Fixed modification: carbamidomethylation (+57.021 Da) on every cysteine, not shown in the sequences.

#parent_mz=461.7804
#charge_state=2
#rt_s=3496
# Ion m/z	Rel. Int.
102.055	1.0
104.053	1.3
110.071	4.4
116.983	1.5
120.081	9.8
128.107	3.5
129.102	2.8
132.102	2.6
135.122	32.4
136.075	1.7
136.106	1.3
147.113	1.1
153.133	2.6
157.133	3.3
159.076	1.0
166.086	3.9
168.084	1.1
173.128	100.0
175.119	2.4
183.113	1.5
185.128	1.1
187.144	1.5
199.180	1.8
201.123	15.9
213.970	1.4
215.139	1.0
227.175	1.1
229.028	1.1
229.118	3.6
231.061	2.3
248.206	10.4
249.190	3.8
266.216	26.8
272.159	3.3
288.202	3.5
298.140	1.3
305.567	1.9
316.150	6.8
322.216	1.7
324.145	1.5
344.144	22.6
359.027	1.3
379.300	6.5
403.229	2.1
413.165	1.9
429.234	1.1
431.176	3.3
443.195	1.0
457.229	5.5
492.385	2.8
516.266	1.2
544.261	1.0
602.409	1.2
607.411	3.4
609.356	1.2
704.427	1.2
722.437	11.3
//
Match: VTDDIIIK(+6)
ID confidence: 99%
PTMs: a heavy SILAC label on K8
Calculated monoisotopic mass: 921.5478 Da
Bonds covered: 6 of 7
Measured neutral mass: 921.546 Da
Order taken from the database: V1-T2
Peaks accounted for:
135.122  y1-H2O
136.106  y1-NH3
153.133  y1
173.128  a2
183.113  b2-H2O
199.180  II-CO internal
201.123  b2
227.175  II internal
229.118  DI internal
231.061  DD internal
248.206  y2-H2O
249.190  y2-NH3
266.216  y2
298.140  b3-H2O
316.150  b3
344.144  DDI internal
379.300  y3
413.165  b4-H2O
431.176  b4
457.229  DDII internal
492.385  y4
516.266  a5
544.261  b5
607.411  y5
704.427  y6-H2O
722.437  y6

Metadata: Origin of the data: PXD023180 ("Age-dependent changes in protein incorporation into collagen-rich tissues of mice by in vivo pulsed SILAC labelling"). The sample was obtained from Mus musculus. Experimental condition: treatment: pulsed SILAC heavy lysine diet. The peptides result from digestion with trypsin. Precursors were fragmented using HCD.